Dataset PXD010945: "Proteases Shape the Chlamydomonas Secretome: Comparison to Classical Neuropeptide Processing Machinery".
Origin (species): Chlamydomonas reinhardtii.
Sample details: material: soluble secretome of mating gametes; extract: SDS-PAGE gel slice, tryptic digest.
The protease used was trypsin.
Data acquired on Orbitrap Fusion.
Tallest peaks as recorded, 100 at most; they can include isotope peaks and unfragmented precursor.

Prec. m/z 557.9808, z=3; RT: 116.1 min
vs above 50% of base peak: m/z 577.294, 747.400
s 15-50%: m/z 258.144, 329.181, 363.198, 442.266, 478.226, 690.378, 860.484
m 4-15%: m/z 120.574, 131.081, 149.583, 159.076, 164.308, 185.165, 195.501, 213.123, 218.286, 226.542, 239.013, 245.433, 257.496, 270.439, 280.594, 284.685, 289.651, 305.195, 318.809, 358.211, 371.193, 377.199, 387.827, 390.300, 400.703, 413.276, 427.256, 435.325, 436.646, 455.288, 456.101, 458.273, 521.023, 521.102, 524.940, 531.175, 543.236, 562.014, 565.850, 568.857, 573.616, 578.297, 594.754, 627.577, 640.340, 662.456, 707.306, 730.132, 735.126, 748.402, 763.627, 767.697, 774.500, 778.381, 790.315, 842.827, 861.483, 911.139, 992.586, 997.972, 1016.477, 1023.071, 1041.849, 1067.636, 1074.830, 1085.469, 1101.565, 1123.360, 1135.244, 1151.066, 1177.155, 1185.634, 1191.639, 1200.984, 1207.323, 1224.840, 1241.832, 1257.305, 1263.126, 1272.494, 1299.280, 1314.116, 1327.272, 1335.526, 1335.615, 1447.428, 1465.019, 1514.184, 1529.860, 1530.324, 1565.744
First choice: SAVAILEQLGLVDTSR (0.99)
Modified residues: none; Chemical formula: C72H126N20O25; Mass error: +0.2 ppm; Bond coverage: 10 of 15; Protein: methylenetetrahydrofolate reductase (NADH) (CHLRE_10g433600v5, A0A2K3DA10); Position in protein: 293-308; Taxon: Chlamydomonas reinhardtii; Precursor neutral mass: 1670.921 Da; Order not shown by the fragments: S1-A2, L6-Q8, T14-R16
Explained peaks:
a2 131.081
b2 159.076
b3 258.144
b4 329.181
y3 363.198
internal-LEQ 371.193
internal-AILE 427.256
b5 442.266
y4 478.226
y5 577.294
y5 13C 578.297
y6 690.378
y7 747.400
y7 13C 748.402
y8 860.484
y8 13C 861.483